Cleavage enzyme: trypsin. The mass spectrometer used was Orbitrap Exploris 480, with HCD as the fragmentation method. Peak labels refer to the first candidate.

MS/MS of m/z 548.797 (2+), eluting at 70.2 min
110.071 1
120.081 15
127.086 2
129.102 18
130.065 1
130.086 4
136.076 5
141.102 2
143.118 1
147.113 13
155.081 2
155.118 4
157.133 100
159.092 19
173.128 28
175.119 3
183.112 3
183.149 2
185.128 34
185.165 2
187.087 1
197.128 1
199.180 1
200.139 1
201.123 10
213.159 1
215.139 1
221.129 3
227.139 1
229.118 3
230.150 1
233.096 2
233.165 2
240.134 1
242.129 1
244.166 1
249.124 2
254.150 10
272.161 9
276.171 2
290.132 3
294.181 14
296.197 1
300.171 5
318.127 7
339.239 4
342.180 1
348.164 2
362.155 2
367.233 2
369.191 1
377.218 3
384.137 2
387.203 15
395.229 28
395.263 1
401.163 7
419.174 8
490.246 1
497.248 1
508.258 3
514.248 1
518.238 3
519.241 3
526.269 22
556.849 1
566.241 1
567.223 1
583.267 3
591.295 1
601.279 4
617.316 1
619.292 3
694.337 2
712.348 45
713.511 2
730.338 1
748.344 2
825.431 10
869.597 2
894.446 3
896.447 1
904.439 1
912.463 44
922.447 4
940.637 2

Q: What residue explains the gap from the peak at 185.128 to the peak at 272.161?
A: Between the peaks lies a gap of 87.033, matching serine (S), for which the residue mass is 87.032.

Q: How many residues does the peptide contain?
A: 9 residues.

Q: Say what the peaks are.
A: immonium F at 120.081; y1-H2O at 129.102; y1-NH3 at 130.086; y1 at 147.113; a2 at 157.133; immonium W at 159.092; int LS-CO at 173.128; int LS-H2O at 183.112; b2 at 185.128; int LS at 201.123; int TF-CO at 221.129; int MT at 233.096; a3 at 244.166; int TF at 249.124; b3-H2O at 254.150; b3 at 272.161; y2-H2O at 276.171; int WM-CO at 290.132; y2 at 294.181; int IW at 300.171; int WM at 318.127; y5-NH3²⁺ at 348.164; b4-H2O at 367.233; int SIW-H2O at 369.191; y3-H2O at 377.218; int SIW at 387.203; y3 at 395.229; int WMT-H2O at 401.163; int WMT at 419.174; y4-H2O at 508.258; y4 at 526.269; int WMTF at 566.241; y5-H2O at 694.337; y5 at 712.348; y6 at 825.431; y7-H2O at 894.446; y7 at 912.463

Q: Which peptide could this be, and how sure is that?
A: ALSIWMTFK
How sure: secure